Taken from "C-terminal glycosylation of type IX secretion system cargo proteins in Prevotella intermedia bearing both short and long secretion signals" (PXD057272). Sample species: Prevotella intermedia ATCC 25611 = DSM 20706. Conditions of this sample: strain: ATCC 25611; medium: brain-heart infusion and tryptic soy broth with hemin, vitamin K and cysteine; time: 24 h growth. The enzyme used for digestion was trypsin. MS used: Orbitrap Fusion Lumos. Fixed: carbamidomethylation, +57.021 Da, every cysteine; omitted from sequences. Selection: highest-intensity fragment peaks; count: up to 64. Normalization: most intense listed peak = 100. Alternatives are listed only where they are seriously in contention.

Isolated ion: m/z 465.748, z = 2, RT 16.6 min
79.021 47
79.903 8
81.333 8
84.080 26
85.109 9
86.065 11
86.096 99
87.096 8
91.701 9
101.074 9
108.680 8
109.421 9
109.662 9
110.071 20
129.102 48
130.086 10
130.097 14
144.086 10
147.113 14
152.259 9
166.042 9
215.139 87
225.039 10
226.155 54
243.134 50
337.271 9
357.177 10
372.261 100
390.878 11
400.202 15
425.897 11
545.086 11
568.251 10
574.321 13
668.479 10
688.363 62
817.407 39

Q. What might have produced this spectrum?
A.
#1 LENSDPKK (confidence 99%)

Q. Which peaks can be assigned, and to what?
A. 147.113 -> y1; 372.261 -> y3; 574.321 -> y5; 688.363 -> y6; 817.407 -> y7; 243.134 -> b2; 357.177 -> b3; 129.102 -> y1-H2O; 130.086 -> y1-NH3; 400.202 -> y7-H2O^2+; 215.139 -> a2; 226.155 -> int(PK); 84.080 -> imm K-NH3; 86.096 -> imm L/I

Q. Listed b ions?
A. b2 and b3.